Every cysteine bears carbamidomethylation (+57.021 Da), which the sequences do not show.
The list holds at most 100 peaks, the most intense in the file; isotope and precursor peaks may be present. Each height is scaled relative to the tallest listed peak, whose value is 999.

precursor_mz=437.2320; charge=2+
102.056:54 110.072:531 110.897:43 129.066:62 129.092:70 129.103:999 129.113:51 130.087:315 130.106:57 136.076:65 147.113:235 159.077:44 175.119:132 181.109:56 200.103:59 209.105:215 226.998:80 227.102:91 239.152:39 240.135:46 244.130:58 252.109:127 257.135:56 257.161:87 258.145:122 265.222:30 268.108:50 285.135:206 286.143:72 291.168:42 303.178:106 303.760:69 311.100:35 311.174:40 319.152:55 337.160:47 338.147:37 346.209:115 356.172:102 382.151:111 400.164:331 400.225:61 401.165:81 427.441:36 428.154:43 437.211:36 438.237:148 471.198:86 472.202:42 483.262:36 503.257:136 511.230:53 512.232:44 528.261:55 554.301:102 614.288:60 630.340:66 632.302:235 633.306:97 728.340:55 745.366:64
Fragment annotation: imm(H) 110.072 | y1-H2O 129.103 | y1-NH3 130.087 | y1-H2O M+1 130.106 | y1 147.113 | b2-NH3 227.102 | b2 244.130 | y2-H2O 257.161 | y2-NH3 258.145 | internal HAQ 337.160 | y3 346.209 | internal FHA 356.172 | internal DFH 400.164 | internal DFH M+1 401.165 | internal DFHA 471.198 | internal DFHA M+1 472.202 | y4 483.262 | b4-NH3 511.230 | b4 528.261 | y5 630.340 | y6-NH3 728.340 | y6 745.366
Candidate sequences: {"KDFHAQK": "firm, 99%"}
Mods: none | Chemical formula: C39H60N12O11 | Cleavages seen: 5 of 6 | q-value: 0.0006 | Neutral mass: 872.449 Da

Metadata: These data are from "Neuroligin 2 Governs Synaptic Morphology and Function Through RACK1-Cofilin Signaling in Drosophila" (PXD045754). organism=Drosophila melanogaster. The study asks how Drosophila Neuroligin 2 (DNlg2) controls F-actin assembly at the neuromuscular junction. Mass spectrometry was used to find DNlg2-interacting proteins. One experiment used GFP-Trap pull-down of EGFP-tagged DNlg2 against a GFP-only control. The other used GST pull-downs of the extracellular and intracellular DNlg2 fragments incubated with adult fly head lysate. Recorded for this sample: extract: affinity pull-down. The proteins underwent trypsin digestion. Acquired on Q Exactive with HCD.